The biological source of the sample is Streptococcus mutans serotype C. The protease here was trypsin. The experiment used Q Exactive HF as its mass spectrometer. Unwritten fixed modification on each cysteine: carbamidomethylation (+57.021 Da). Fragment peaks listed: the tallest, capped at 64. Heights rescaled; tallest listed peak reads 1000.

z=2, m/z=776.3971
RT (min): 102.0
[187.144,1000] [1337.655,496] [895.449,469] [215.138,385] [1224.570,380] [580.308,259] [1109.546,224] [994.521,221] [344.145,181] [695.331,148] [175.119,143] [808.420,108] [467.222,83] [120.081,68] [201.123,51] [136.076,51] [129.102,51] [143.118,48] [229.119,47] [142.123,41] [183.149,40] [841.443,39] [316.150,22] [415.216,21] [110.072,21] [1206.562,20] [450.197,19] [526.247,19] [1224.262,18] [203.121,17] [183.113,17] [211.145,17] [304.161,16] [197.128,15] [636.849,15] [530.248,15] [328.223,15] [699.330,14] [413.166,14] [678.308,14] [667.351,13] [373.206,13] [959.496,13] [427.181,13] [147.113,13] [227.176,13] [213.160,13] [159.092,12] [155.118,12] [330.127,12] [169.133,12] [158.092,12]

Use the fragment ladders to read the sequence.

For the precursor at m/z 776.3971 in charge state 2+, the neutral mass is 1550.780 Da.

Stepping through the y ions from the C-terminus, beginning from water plus a proton (19.018):
y1 175.119: +156.101 = R
y2 304.161: +129.042 = E
y3 467.222: +163.061 = Y
y4 580.308: +113.086 = L/I
y5 695.331: +115.023 = D
y6 808.420: +113.089 = L/I
y7 895.449: +87.029 = S
y8 994.521: +99.072 = V
y9 1109.546: +115.025 = D
y10 1224.570: +115.024 = D
y11 1337.655: +113.085 = L/I
Difference between MH+ and the last y ion: 214.13 = a gap that could be L/I + T

Take a proton (1.007) as the start and read the b series from the N-terminus:
b2 215.138: +214.131 = a gap that could be L/I + T
b3 328.223: +113.085 = L/I

So far the sequence reads {214.131}LDDVSLDLYER, with masses in place of the unread parts. Leu and Ile weigh the same, so both are written L.

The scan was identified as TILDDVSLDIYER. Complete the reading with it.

214.131: TI, 214.132 by calculation
Total: 1550.783 Da calculated, 1550.780 Da from the precursor.

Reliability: 0.99
Peak identities:
187.144  a2
1337.655  y11
895.449  y7
215.138  b2
1224.570  y10
580.308  y4
1109.546  y9
994.521  y8
344.145  internal LDD
695.331  y5
175.119  y1
808.420  y6
467.222  y3
201.123  internal SL
136.076  imm(Y)
229.119  internal LD
316.150  internal SLD
415.216  internal DVSL
1206.562  y10-H2O
450.197  y3-NH3
183.113  internal SL-H2O
304.161  y2
197.128  b2-H2O
328.223  b3
678.308  y5-NH3
227.176  internal IL
330.127  internal DDV
158.092  y1-NH3